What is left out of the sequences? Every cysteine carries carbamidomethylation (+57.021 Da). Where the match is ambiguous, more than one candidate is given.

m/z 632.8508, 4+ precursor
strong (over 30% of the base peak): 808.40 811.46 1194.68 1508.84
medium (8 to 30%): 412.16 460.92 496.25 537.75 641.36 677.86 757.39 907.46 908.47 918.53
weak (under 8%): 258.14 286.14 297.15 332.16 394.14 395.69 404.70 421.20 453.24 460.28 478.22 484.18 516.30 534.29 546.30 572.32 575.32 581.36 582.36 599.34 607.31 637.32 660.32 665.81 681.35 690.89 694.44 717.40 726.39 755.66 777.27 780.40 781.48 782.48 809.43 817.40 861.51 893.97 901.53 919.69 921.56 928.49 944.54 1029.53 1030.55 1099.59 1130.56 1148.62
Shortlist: {"DASHLVGQVLGAVSYLHSLGIVHR": "90%"}
Modified residues: none | Elemental formula: C113H182N34O32 | Precursor mass error: +3.2 ppm | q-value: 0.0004 | Protein: Calcium/calmodulin-dependent protein kinase type 1B (Pnck, Q9QYK9) | Protein's organism: Mus musculus | Order not fixed by the main ion series: D1-Q8, G11-A12, G20-R24
Ions assigned: 581.36: y(5), 694.44: y(6) +L, 781.48: y(7) +S, 918.53: y(8) +H, 516.30: y(9)(2+) +L, 1194.68: y(10) +Y, 641.36: y(11)(2+) +S, 690.89: y(12)(2+) +V, 460.92: y(12)(3+), 1508.84: y(14) +GA, 811.46: y(15)(2+) +L, 808.40: b(8), 404.70: b(8)(2+), 907.46: b(9) +V, 1148.62: b(12) +LGA, 717.40: y(13)-H2O(2+), 944.54: y(18)-H2O(2+), 395.69: b(8)-H2O(2+), 780.40: a(8), 908.47: b(9) M+1

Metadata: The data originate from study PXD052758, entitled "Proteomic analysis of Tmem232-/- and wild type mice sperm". Taxonomy: Mus musculus. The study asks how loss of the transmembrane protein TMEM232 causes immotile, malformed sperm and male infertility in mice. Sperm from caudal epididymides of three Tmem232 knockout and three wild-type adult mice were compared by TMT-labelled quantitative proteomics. The sample: material: sperm from caudal epididymis; time: 8 weeks old; multiplexed genotypes: Tmem232 knockout and wild type. The proteins had been digested by trypsin. The peptides were measured on timsTOF Pro. Fragment peaks have been charge-reduced to 1+ wherever their charge could be determined.